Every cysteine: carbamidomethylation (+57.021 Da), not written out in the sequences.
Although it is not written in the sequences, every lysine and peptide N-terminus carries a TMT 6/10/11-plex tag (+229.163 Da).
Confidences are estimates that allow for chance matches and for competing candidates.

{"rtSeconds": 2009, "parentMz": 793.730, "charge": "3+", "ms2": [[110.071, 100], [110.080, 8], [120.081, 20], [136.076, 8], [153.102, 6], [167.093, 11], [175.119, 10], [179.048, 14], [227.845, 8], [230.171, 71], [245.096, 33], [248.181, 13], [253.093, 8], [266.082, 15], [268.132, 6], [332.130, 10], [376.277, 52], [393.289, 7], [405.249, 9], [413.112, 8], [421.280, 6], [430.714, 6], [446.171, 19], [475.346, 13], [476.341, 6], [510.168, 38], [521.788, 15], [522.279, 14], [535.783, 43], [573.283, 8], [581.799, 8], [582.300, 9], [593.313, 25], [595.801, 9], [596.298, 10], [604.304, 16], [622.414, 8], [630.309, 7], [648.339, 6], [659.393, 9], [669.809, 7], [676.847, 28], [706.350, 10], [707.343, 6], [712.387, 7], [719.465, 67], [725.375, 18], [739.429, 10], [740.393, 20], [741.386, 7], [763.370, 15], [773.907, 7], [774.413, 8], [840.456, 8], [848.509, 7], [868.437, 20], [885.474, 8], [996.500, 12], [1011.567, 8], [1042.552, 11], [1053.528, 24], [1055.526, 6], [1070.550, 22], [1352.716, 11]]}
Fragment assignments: y1 = 179.048, y2 = 266.082, y3 = 413.112, y4 = 510.168, y17^3+ = 604.304, b4 = 706.350, b5 = 763.370, b6^2+ = 430.714, b8 = 1070.550, b8^2+ = 535.783, b10^2+ = 648.339, b11^2+ = 676.847, b12^2+ = 725.375, b13^2+ = 773.907, y4-CH4SO = 446.171, int(PPLP) = 405.249, int(PPLL) = 421.280, Imm-H = 110.071, intact tag = 230.171, b13^2+ isotope = 774.413
Candidates:
1. DHSHGPPLPQGPPPLLPM(ox)SC (confidence 90%)
2. DHSHGPPLPQGPPPLLP(ox)MSC (confidence 5%)
These differ only in where the modification sits.
Chemical formula: C102[13C]4H164N27[15N]O30S2; Backbone bonds with an ion: 13 of 19; Protein match: Histidine-rich glycoprotein (HRG, P04196); Position in protein: 305-324; Protein's organism: Homo sapiens; Neutral mass: 2378.168 Da

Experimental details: Origin (species): Homo sapiens. The study characterizes the vitreous proteome and phosphoproteome of patients with idiopathic epiretinal membrane, compared with patients with idiopathic macular hole as controls, to find fibrosis-related biomarkers and therapeutic targets. Samples were TMT-labelled and pooled, with parallel reaction monitoring used for verification. The sample: material: vitreous humor. The digesting enzyme was trypsin. Fragmentation by HCD; spectra measured on Orbitrap Exploris 480.